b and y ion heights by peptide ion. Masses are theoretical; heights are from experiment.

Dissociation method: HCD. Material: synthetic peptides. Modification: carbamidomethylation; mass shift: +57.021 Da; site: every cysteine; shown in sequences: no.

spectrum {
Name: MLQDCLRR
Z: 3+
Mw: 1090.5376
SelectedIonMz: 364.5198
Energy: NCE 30
|M/Z|Rel. Int.|assignment|
|-----|-----|-----|
|175.119|240|y1|
|245.132|30|b2|
|302.671|620|y4²⁺|
|360.185|140|y5²⁺|
|424.214|730|y6²⁺|
|480.756|1000|y7²⁺|
|604.335|20|y4|
|719.362|30|y5|
}

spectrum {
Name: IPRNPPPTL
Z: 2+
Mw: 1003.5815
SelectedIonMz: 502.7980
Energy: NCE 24
|M/Z|Rel. Int.|assignment|
|-----|-----|-----|
|132.102|120|y1|
|211.144|30|b2|
|289.674|140|b5²⁺|
|338.200|320|b6²⁺|
|367.245|30|b3|
|386.727|260|b7²⁺|
|427.255|230|y4|
|437.251|970|b8²⁺|
|446.256|1000|y8²⁺|
|481.288|410|b4|
|524.308|260|y5|
|578.341|210|b5|
|638.351|20|y6|
|675.394|80|b6|
|794.452|110|y7|
|873.494|190|b8|
|891.505|260|y8|
}

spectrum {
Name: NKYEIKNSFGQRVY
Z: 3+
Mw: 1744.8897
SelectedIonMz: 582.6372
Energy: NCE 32
|M/Z|Rel. Int.|assignment|
|-----|-----|-----|
|136.074|760|imm Y|
|182.081|670|y1|
|243.145|280|b2|
|268.129|20|b4²⁺|
|281.150|40|y2|
|385.203|90|y6²⁺|
|388.719|30|b6²⁺|
|406.208|240|b3|
|428.719|50|y7²⁺|
|437.251|120|y3|
|445.740|50|b7²⁺|
|485.741|20|y8²⁺|
|489.256|90|b8²⁺|
|535.251|160|b4|
|549.788|300|y9²⁺|
|565.309|240|y4|
|606.330|240|y10²⁺|
|622.331|1000|y5|
|648.335|210|b5|
|670.852|220|y11²⁺|
|752.383|710|y12²⁺|
|769.399|540|y6|
|776.430|60|b6|
|782.915|70|b13²⁺|
|816.431|90|y13²⁺|
|856.431|510|y7|
|970.474|460|y8|
|1098.569|120|y9|
|1211.653|30|y10|
}

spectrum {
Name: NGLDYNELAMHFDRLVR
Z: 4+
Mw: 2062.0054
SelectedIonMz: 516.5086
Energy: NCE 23
|M/Z|Rel. Int.|assignment|
|-----|-----|-----|
|172.072|170|b2|
|175.119|20|y1|
|285.156|170|b3|
|382.206|60|y9³⁺|
|400.183|30|b4|
|403.238|10|y6²⁺|
|419.901|90|y10³⁺|
|462.915|50|y11³⁺|
|471.767|70|y7²⁺|
|500.930|230|y12³⁺|
|537.287|180|y8²⁺|
|555.284|390|y13³⁺|
|572.806|560|y9²⁺|
|593.626|1000|y14³⁺|
|597.282|20|b15³⁺|
|629.348|320|y10²⁺|
|631.321|300|y15³⁺|
|650.328|200|y16³⁺|
|677.289|20|b6|
|693.869|180|y11²⁺|
|750.891|290|y12²⁺|
|806.332|50|b7|
|832.422|110|y13²⁺|
|889.936|100|y14²⁺|
|895.420|60|b15²⁺|
}

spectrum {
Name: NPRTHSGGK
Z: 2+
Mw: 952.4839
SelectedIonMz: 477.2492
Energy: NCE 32
|M/Z|Rel. Int.|assignment|
|-----|-----|-----|
|147.113|1000|y1|
|204.134|660|y2|
|261.156|740|y3|
|303.659|230|b5²⁺|
|347.175|260|b6²⁺|
|348.188|920|y4|
|368.204|190|b3|
|371.701|50|y7²⁺|
|375.686|230|b7²⁺|
|404.196|480|b8²⁺|
|420.228|790|y8²⁺|
|485.247|90|y5|
|606.311|930|b5|
|693.343|360|b6|
|742.395|60|y7|
|750.364|300|b7|
|807.386|510|b8|
|839.448|90|y8|
}

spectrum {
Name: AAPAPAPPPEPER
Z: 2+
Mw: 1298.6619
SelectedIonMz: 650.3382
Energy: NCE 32
|M/Z|Rel. Int.|assignment|
|-----|-----|-----|
|143.081|20|b2|
|175.119|40|y1|
|240.134|250|b3|
|311.171|120|b4|
|362.685|100|y6²⁺|
|401.214|50|y3|
|408.224|30|b5|
|411.211|1000|y7²⁺|
|446.730|30|y8²⁺|
|479.261|40|b6|
|495.256|210|y9²⁺|
|530.775|30|y10²⁺|
|579.301|90|y11²⁺|
|614.820|20|y12²⁺|
|627.310|60|y5|
|724.362|110|y6|
|821.415|510|y7|
|892.452|70|y8|
|989.505|530|y9|
|1060.542|50|y10|
|1157.595|20|y11|
}

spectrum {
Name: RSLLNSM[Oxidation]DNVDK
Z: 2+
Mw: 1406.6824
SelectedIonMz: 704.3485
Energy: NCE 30
|M/Z|Rel. Int.|assignment|
|-----|-----|-----|
|147.113|688|y1|
|262.140|1000|y2|
|357.224|125|b3|
|361.208|250|y3|
|470.309|312|b4|
|475.251|438|y4|
|524.248|125|b9²⁺|
|573.782|125|b10²⁺|
|584.352|312|b5|
|671.383|125|b6|
|818.419|188|b7|
|933.446|375|b8|
|1047.489|312|b9|
|1146.557|312|b10|
|1261.584|375|b11|
}

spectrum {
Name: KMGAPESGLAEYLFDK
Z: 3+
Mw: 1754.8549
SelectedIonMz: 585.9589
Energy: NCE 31
|M/Z|Rel. Int.|assignment|
|-----|-----|-----|
|147.113|190|y1|
|260.143|20|b2|
|261.650|10|y4²⁺|
|262.140|390|y2|
|307.652|50|b6²⁺|
|317.164|10|b3|
|343.181|60|y5²⁺|
|351.168|40|b7²⁺|
|379.679|80|b8²⁺|
|388.201|560|b4|
|409.208|730|y3|
|436.221|90|b9²⁺|
|443.221|50|y7²⁺|
|471.739|40|b10²⁺|
|485.254|90|b5|
|499.763|30|y8²⁺|
|522.292|420|y4|
|536.261|20|b11²⁺|
|614.297|230|b6|
|684.838|30|y12²⁺|
|685.356|770|y5|
|701.329|90|b7|
|758.350|990|b8|
|814.398|660|y6|
|871.434|380|b9|
|885.435|1000|y7|
|942.471|100|b10|
|998.519|70|y8|
|1055.541|70|y9|
|1071.514|70|b11|
|1142.573|60|y10|
|1234.577|20|b12|
}

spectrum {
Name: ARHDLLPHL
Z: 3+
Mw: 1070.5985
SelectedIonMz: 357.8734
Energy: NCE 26
|M/Z|Rel. Int.|assignment|
|-----|-----|-----|
|132.102|140|y1|
|183.106|250|b3²⁺|
|183.610|20|y3²⁺|
|228.146|170|b2|
|240.619|900|b4²⁺|
|269.161|610|y2|
|297.161|470|b5²⁺|
|353.703|320|b6²⁺|
|354.208|120|y6²⁺|
|365.204|260|b3|
|366.214|970|y3|
|402.230|130|b7²⁺|
|422.737|30|y7²⁺|
|470.759|80|b8²⁺|
|479.298|200|y4|
|480.231|1000|b4|
|500.788|20|y8²⁺|
|592.382|60|y5|
|593.315|720|b5|
|706.399|870|b6|
|707.409|320|y6|
|803.452|20|b7|
}

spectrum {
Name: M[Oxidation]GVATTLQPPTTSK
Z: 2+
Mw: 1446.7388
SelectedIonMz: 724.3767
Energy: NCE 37
|M/Z|Rel. Int.|assignment|
|-----|-----|-----|
|147.113|20|y1|
|205.064|250|b2|
|234.145|40|y2|
|304.133|420|b3|
|335.193|50|y3|
|375.170|40|b4|
|436.240|30|y4|
|533.293|140|y5|
|630.346|1000|y6|
|871.488|20|y8|
|972.536|30|y9|
|1073.584|30|y10|
|1144.621|30|y11|
}

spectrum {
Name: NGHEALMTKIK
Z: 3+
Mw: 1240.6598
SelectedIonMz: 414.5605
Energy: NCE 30
|M/Z|Rel. Int.|assignment|
|-----|-----|-----|
|147.113|280|y1|
|172.072|30|b2|
|219.590|10|b4²⁺|
|245.173|90|y4²⁺|
|255.109|10|b5²⁺|
|260.197|390|y2|
|309.131|110|b3|
|310.694|100|y5²⁺|
|367.236|20|y6²⁺|
|388.292|210|y3|
|438.173|230|b4|
|467.276|20|y8²⁺|
|489.340|1000|y4|
|509.210|860|b5|
|535.805|40|y9²⁺|
|564.316|90|y10²⁺|
|620.380|600|y5|
|622.294|450|b6|
|733.464|70|y6|
|753.335|40|b7|
|804.501|50|y7|
|933.544|50|y8|
}

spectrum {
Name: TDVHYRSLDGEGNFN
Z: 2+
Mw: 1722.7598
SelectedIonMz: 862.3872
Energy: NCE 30
|M/Z|Rel. Int.|assignment|
|-----|-----|-----|
|133.061|120|y1|
|217.082|110|b2|
|280.129|270|y2|
|316.150|30|b3|
|451.194|60|y4|
|453.209|220|b4|
|544.262|130|b9²⁺|
|572.773|40|b10²⁺|
|616.273|90|b5|
|637.294|250|b11²⁺|
|665.805|300|b12²⁺|
|704.816|120|y12²⁺|
|722.826|1000|b13²⁺|
|754.350|100|y13²⁺|
|772.374|150|b6|
|796.360|260|b14²⁺|
|859.406|60|b7|
|972.490|130|b8|
|1087.517|340|b9|
|1108.502|90|y10|
|1144.538|70|b10|
|1271.565|160|y11|
|1273.581|180|b11|
|1330.602|110|b12|
|1408.624|60|y12|
|1444.645|210|b13|
}